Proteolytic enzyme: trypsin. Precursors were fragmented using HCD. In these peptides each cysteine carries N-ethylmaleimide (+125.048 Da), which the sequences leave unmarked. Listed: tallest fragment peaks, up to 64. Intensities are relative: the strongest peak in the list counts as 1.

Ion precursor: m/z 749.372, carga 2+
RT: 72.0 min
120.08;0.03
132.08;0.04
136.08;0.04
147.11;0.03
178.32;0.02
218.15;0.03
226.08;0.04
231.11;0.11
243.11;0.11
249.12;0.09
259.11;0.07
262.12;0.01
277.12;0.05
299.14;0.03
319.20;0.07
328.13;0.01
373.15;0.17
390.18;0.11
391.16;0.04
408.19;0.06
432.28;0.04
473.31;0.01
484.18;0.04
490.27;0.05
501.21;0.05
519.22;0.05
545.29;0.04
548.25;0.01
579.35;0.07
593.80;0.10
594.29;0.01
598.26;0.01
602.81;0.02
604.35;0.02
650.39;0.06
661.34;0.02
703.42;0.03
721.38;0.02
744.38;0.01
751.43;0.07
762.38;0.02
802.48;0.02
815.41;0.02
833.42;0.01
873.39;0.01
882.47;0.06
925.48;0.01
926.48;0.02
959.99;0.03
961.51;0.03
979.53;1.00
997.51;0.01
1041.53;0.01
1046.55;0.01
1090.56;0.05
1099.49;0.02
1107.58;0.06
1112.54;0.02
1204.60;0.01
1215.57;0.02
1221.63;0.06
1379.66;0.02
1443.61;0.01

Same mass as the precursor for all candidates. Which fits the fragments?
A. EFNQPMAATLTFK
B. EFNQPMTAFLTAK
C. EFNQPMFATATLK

Option B, EFNQPMTAFLTAK.

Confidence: very high, 99%
Peak labels: 979.53 is y9, 373.15 is b3-H2O, 243.11 is internal-NQ, 390.18 is internal-FNQ, 249.12 is a2, 751.43 is y7, 259.11 is b2-H2O, 579.35 is y5, 319.20 is y3, 650.39 is y6, 882.47 is y8, 1221.63 is y11, 1107.58 is y10, 1090.56 is y10-NH3, 490.27 is y9++, 501.21 is b4-H2O, 277.12 is b2, 519.22 is b4, 432.28 is y4, 545.29 is y10-H2O++, 391.16 is b3, 961.51 is y9-H2O, 218.15 is y2, 120.08 is F immonium, 147.11 is y1, 661.34 is internal-PMTAFL, 602.81 is y11-NH3++, 548.25 is internal-PMTAF, 1204.60 is y11-NH3, 598.26 is b5-H2O, 262.12 is internal-FN